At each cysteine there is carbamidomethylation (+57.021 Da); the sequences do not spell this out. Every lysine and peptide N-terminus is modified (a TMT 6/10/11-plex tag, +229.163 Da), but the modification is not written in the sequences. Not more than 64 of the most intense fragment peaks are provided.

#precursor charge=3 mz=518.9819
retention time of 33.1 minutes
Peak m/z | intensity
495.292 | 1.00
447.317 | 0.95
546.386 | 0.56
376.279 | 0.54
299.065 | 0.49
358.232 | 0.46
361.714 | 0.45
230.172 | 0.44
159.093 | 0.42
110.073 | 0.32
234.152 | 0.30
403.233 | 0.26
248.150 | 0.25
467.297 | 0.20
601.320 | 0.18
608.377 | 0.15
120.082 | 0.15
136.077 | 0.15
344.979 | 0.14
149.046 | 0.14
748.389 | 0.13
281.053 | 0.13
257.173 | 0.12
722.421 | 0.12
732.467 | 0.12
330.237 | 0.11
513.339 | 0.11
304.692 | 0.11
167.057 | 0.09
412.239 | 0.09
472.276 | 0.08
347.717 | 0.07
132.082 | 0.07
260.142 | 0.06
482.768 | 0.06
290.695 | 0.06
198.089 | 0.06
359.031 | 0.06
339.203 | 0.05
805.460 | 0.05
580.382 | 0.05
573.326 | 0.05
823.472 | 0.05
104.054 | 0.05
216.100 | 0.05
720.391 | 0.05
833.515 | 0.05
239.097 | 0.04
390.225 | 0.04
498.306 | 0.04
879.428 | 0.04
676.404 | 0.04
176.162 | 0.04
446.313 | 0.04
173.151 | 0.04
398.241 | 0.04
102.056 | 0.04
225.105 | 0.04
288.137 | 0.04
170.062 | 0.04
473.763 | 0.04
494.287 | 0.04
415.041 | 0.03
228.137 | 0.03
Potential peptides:
  QHINTWVAK (almost certain, 99%)
Calculated monoisotopic mass: 1553.9084 Da | Error: +9.9 ppm | Matched intensity: 68% | Measured neutral mass: 1553.924 Da | Order not shown by the fragments: none
Labelled peaks: 110.07 [imm H]; 159.09 [imm W]; 198.09 [internal NT-H2O]; 216.10 [internal NT]; 228.14 [internal IN]; 230.17 [intact tag]; 248.15 [b2++]; 260.14 [internal TW-CO]; 288.14 [internal TW]; 304.69 [b3++]; 330.24 [a1]; 358.23 [b1]; 361.71 [b4++]; 376.28 [y1]; 403.23 [b5-H2O++]; 412.24 [b5++]; 447.32 [y2]; 467.30 [a2]; 495.29 [b2]; 546.39 [y3]; 580.38 [a3]; 608.38 [b3]; 722.42 [b4]; 732.47 [y4]; 805.46 [b5-H2O]; 823.47 [b5]; 833.52 [y5]

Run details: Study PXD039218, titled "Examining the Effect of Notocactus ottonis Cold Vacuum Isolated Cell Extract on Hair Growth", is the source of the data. Topical application of a cactus (Notocactus ottonis) cell extract, minoxidil (positive control) or vehicle was tested for hair growth in mice. Back skin was sampled at 1, 2 and 3 weeks for TMT-based proteomics. Experimental condition: organism: Mus musculus; material: skin; treatment: vehicle (propylene glycol, ethanol, water); time: 1 week; fraction: 4. Proteolysis: trypsin. The measurements used Q Exactive as the mass spectrometer and HCD for fragmentation.